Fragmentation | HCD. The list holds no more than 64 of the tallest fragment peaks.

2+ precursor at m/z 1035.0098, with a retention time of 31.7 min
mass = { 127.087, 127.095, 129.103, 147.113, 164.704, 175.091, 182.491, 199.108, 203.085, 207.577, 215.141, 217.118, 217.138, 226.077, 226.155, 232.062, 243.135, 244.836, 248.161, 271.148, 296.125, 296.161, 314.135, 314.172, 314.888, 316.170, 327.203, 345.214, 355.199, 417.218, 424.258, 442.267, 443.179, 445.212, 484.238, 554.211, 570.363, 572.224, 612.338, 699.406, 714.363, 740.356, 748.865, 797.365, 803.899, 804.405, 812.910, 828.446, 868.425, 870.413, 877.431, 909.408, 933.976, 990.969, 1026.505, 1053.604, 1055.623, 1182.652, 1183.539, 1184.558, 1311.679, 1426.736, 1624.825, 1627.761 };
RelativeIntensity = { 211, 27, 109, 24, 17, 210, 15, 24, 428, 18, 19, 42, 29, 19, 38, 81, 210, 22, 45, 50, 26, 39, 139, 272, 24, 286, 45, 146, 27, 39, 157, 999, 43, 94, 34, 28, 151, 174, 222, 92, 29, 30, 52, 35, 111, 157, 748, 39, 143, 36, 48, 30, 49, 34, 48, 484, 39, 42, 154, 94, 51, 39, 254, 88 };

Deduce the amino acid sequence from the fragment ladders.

Precursor (2+) at m/z 1035.0098: neutral mass 2068.005 Da.

The y series is read from the C-terminus and starts from water plus a proton (19.018):
y1 147.113: +128.095 = K
y2 248.161: +101.048 = T
y3 345.214: +97.053 = P
y4 442.267: +97.053 = P
y5 570.363: +128.096 = K
y6 699.406: +129.043 = E
y7 828.446: +129.040 = E
y9 1053.604: +225.158 = a gap that fits K + P (order open)
y10 1182.652: +129.048 = E
y11 1311.679: +129.027 = E
y? 1624.825: +313.146 = a stretch of undetermined residues
From the final y ion to the full peptide (MH+): 444.19 = a stretch of undetermined residues

b ladder from the N-terminus, baseline proton = 1.007:
b2 203.085: +202.078 = a gap that fits A + M, or D + S, or T + T (order open)
b3 316.170: +113.085 = L/I
b4 445.212: +129.042 = E
b? 1627.761: +1182.549 = a stretch of undetermined residues

Sequence with mass gaps: {202.078}LE{313.146}EE{225.158}EEKPPTK. Read L as L or I.

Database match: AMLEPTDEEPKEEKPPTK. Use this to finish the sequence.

202.078: AM, 202.078 by calculation
313.146: PTD, 313.127 by calculation
225.158: PK, 225.148 by calculation
Calculated mass 2068.003 Da; observed 2068.005 Da.

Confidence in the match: very high, 99%
What each peak is: 442.27 is y(4); 812.91 is y(14)++; 1053.60 is y(9); 203.09 is b(2); 316.17 is b(3); 1624.83 is y(14); 612.34 is internal PKEEK; 175.09 is a(2); 243.14 is internal LE; 572.22 is internal PTDEE; 804.41 is y(14)-NH3++; 424.26 is y(4)-H2O; 570.36 is y(5); 345.21 is y(3); 868.43 is y(15)-H2O++; 314.14 is internal PTD; 803.90 is y(14)-H2O++; 129.10 is y(1)-H2O; 445.21 is b(4); 699.41 is y(6); 1627.76 is b(14); 1311.68 is y(11); 933.98 is y(16)++; 1026.51 is precursor-NH3++; 877.43 is y(15)++; 248.16 is y(2); 327.20 is y(3)-H2O; 443.18 is internal EPTD; 1182.65 is y(10); 828.45 is y(7); 417.22 is a(4); 296.16 is internal PPT; 226.16 is internal PK; 484.24 is internal EEPK; 355.20 is internal EPK; 296.13 is internal PTD-H2O; 199.11 is internal PT; 147.11 is y(1); 215.14 is internal LE-CO